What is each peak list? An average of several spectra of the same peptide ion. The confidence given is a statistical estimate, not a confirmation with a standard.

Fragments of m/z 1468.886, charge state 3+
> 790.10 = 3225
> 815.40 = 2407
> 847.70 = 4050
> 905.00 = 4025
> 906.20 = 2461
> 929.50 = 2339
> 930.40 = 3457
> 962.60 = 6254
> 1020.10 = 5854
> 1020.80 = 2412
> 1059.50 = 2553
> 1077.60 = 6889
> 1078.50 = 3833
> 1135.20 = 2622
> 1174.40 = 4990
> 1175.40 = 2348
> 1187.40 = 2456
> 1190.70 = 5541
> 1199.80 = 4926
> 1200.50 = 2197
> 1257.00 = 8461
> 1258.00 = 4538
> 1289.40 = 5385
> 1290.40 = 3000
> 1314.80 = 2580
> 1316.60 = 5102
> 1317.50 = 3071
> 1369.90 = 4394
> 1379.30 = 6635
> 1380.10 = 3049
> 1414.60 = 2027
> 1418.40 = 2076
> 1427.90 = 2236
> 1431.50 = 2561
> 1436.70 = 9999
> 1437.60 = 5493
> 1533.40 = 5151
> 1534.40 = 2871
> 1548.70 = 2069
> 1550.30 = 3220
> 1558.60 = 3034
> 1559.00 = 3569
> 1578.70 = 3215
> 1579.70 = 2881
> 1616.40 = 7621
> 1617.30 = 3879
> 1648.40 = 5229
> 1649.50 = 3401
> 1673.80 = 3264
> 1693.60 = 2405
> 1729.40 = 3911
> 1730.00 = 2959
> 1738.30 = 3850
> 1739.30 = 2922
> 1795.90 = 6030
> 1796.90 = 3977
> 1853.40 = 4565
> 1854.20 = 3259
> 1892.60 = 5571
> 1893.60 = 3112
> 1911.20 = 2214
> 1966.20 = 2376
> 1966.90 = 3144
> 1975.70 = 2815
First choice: VKLDEDDDEDDEDDEDDEDDDDDDFDEEETEEKVPVK 99%
PTMs: none; Theoretical neutral mass: 4403.6376 Da; Explained intensity: 65%; Bond coverage: 21 of 36; Protein's organism: Rattus norvegicus; Order not shown by the fragments: V1-D7, T30-K37
Assignments: y24^2 1436.70; y21^2 1257.00; y27^2 1616.40; y18^2 1077.60; y23^2 1379.30; y30^2 1795.90; y17^2 1020.10; b16 1892.60; b11 1289.40; b14 1648.40; b13 1533.40; y11 1316.60; b10 1174.40; y20^2 1199.80; y31^2 or b31^2 1853.40; y15^2 905.00; y29^2 1738.30; y26^2 1559.00; b8 930.40; b14 M+1 1649.50; y28^2 or b28^2 1673.80; y13 1578.70; b16 M+1 1893.60; y11 M+1 1317.50; b11 M+1 1290.40; y13 M+1 1579.70; b13 M+1 1534.40; y19^2 1135.20; y22^2 1314.80; y12 1431.50; b9 1059.50; y10 1187.40; b7 815.40; y14 1693.60; y33-18^2 1966.20; b10 M+1 1175.40; y8 929.50; b12 1418.40; y12-17 1414.60

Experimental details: Species of origin: Rattus norvegicus. Fragmented using CID. Fragment tolerance: 0.5 m/z.